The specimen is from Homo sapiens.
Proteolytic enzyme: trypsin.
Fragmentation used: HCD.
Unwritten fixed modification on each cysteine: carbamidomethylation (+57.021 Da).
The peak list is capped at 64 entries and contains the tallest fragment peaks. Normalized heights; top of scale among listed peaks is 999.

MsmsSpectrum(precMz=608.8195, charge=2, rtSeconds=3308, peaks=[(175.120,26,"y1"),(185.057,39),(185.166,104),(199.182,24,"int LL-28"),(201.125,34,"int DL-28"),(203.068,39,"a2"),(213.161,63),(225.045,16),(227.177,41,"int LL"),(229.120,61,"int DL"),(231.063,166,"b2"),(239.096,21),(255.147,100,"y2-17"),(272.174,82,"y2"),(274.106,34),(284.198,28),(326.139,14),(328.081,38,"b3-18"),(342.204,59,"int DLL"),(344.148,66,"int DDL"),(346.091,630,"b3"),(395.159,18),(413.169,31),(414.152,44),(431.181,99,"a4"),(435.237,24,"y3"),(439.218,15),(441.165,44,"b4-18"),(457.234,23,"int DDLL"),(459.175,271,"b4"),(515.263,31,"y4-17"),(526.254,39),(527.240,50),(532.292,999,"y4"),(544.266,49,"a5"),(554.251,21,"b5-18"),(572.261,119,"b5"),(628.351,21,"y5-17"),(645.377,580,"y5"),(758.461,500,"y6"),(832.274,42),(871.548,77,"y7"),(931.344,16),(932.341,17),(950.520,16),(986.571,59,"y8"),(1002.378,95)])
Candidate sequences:
1. DDDLLLPYPR (almost certain)
Modifications: none
Theoretical neutral mass: 1215.6136 Da
Mass error: +8.9 ppm
Matched intensity: 86%
Organism: Homo sapiens
Neutral mass: 1215.624 Da
Residues whose order the peaks leave open: none